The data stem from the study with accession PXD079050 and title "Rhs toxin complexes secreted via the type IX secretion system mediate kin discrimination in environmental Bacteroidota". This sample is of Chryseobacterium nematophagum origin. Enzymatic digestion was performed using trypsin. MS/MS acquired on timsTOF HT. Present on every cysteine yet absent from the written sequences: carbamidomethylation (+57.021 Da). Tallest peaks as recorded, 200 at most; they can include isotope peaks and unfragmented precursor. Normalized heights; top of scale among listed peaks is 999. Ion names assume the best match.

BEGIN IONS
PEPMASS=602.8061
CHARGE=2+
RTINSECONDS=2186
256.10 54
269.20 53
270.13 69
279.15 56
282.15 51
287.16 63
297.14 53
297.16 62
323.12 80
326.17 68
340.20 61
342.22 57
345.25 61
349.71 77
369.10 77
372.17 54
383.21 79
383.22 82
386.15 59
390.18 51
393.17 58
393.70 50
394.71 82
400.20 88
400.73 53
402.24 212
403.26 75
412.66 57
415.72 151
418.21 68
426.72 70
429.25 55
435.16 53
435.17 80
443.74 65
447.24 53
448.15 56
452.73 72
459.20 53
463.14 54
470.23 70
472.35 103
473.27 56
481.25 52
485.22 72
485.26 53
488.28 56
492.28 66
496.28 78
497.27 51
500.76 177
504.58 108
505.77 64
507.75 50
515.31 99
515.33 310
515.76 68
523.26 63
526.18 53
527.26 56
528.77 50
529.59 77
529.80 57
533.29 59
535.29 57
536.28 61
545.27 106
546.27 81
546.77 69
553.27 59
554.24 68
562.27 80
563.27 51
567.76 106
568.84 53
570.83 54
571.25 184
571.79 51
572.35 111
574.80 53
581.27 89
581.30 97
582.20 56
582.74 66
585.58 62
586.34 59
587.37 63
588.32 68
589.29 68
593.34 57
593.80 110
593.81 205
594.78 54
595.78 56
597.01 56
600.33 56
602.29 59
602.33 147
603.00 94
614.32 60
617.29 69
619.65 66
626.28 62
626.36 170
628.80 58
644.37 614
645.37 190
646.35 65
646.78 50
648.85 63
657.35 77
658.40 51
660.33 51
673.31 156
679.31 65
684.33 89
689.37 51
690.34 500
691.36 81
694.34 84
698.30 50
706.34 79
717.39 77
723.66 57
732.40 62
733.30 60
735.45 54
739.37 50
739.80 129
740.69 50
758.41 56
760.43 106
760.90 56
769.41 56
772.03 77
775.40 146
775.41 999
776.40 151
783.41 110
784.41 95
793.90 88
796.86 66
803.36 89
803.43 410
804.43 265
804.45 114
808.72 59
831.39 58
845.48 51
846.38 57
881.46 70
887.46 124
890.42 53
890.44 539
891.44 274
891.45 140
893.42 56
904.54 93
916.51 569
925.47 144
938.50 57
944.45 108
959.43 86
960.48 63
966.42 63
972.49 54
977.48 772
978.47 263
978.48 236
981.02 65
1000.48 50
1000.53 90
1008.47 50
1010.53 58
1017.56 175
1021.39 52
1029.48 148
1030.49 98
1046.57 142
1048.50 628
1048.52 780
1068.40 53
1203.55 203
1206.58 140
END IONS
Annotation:
- y3, 402.24
- y4, 515.33
- y5, 644.37
- y6, 775.41
- y7, 890.44
- y8, 977.48
- y9, 1048.52
- b8, 803.36
- y5-H2O, 626.36
- b4-H2O, 297.16
- p-H2O++, 593.80
- y7 isotope, 891.44
- y8 isotope, 978.48
Possible sequences:
1. GVASDMEINLR (99%)
Modifications: none
Chemical formula: C49H85N15O18S
Error: +4.9 ppm
Cleavages seen: 7 of 10
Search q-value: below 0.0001
Source protein: ATP-dependent Clp protease proteolytic subunit (clpP, A0A3M7THA3)
Species: Chryseobacterium nematophagum